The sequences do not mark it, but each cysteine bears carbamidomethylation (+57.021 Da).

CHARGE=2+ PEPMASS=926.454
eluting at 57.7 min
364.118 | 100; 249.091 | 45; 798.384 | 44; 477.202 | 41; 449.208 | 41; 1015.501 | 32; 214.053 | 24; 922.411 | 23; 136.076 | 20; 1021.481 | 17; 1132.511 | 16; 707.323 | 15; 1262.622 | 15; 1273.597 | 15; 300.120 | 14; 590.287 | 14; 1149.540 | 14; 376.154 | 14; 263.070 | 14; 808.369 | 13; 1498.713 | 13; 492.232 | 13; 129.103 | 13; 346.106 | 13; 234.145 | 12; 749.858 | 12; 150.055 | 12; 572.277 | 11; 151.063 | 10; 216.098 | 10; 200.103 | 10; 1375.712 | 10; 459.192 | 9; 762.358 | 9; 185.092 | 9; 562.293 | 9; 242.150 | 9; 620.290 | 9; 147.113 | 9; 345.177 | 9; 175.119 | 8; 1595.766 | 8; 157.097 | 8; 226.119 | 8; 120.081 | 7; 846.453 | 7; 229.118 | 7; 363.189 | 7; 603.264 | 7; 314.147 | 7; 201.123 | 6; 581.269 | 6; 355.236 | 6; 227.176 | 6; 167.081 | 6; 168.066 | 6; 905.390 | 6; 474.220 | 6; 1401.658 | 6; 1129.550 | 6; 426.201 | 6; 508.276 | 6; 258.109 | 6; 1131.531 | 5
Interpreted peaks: y1 147.11, y2 234.15, y3 363.19, y4 492.23, y5 620.29, y6 707.32, y7 808.37, y8 922.41, y9 1021.48, y10 1149.54, y11 1262.62, y12 1375.71, b2 249.09, b3 364.12, b4 477.20, b5 590.29, y1-H2O 129.10, y3-H2O 345.18, y4-H2O 474.22, y5-NH3 603.26, y8-NH3 905.39, y10-H2O 1131.53, y10-NH3 1132.51, b2-CH4SO 185.09, b3-CH4SO 300.12, b3-H2O 346.11, b4-H2O 459.19, b5-H2O 572.28, a4 449.21, a5 562.29, DI-CO internal 201.12, NT internal 216.10, IL internal 227.18, DI internal 229.12, IQ internal 242.15, QE internal 258.11, M(ox)D internal 263.07, LIQ internal 355.24, M(ox)DI internal 376.15
Best match: TM(ox)DILIQVNTSQEESK (0.99)
PTMs: oxidation on M2; Calculated monoisotopic mass: 1850.8932 Da; Bonds covered: 14 of 15; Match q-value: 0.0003; From protein: Pyridoxal phosphate homeostasis protein (TDE_2315, Q73KA4); Residues: 149-164; Precursor neutral mass: 1850.893 Da

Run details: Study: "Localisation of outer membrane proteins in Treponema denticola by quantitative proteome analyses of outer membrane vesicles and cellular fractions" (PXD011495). Taxon: Treponema denticola ATCC 35405. Sample conditions: strain: ATCC 35405. Digest: trypsin. Instrument: Q Exactive, HCD.